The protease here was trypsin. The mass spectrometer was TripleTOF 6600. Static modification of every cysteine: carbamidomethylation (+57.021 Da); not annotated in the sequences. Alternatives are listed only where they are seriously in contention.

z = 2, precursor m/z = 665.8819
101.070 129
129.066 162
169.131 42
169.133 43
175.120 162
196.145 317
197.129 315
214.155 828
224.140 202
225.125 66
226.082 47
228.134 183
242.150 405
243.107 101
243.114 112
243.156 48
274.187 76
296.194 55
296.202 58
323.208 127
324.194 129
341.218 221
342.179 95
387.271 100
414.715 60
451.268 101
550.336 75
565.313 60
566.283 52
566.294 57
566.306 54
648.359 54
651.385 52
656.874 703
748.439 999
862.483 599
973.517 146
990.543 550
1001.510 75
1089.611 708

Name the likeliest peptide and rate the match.
QIVQNPTYIVR
Conf.: confident, 99%

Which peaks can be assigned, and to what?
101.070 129 a1
129.066 162 ?
169.131 42 ?
169.133 43 ?
175.120 162 y1
196.145 317 ?
197.129 315 ?
214.155 828 a2
224.140 202 b2-H2O
225.125 66 b2-NH3
226.082 47 ?
228.134 183 internal VQ
242.150 405 b2
243.107 101 internal QN
243.114 112 ?
243.156 48 b2 isotope
274.187 76 y2
296.194 55 ?
296.202 58 ?
323.208 127 b3-H2O
324.194 129 b3-NH3
341.218 221 b3
342.179 95 internal VQN
387.271 100 y3
414.715 60 ?
451.268 101 b4-H2O
550.336 75 y4
565.313 60 b5-H2O
566.283 52 ?
566.294 57 b5-NH3
566.306 54 ?
648.359 54 ?
651.385 52 y5
656.874 703 p-H2O++
748.439 999 y6
862.483 599 y7
973.517 146 y8-NH3
990.543 550 y8
1001.510 75 ?
1089.611 708 y9

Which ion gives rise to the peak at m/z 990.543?
The ion y8 accounts for m/z 990.543: the last 8 residues (QNPTYIVR), charge 1+.

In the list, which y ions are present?
y1, y2, y3, y4, y5, y6, y7, y8 and y9.

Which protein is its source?
Peptidase A1 domain-containing protein (VitviT2T_020228, A0ABY9D3Q3), residues 94 to 104; the same sequence is also encoded elsewhere (other genes: 3).